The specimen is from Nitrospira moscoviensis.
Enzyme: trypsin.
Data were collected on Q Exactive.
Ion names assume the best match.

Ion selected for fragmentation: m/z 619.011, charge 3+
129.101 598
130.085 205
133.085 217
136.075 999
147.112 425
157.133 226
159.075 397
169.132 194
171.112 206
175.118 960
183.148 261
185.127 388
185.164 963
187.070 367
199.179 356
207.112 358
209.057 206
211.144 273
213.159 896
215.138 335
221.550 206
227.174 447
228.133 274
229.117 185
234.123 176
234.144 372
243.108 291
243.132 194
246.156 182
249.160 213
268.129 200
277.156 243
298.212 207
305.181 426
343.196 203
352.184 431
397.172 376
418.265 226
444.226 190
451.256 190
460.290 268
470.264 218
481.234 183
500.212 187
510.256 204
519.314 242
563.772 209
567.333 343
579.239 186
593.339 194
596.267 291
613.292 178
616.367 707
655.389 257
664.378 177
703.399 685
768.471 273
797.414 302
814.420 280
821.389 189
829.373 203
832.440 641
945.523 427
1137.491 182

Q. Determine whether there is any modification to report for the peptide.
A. The answer is no.

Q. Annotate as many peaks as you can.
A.
147.112  y(1)
234.144  y(2)
305.181  y(3)
418.265  y(4)
519.314  y(5)
616.367  y(6)
703.399  y(7)
832.440  y(8)
945.523  y(9)
187.070  b(2)
500.212  b(5)
613.292  b(6)
797.414  b(8)
129.101  y(1)-H2O
130.085  y(1)-NH3
343.196  y(7)-H2O++
596.267  b(6)-NH3
159.075  a(2)
298.212  ALL internal

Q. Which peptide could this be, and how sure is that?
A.
1) DANQALLALLESPTIASK [confident, 99%]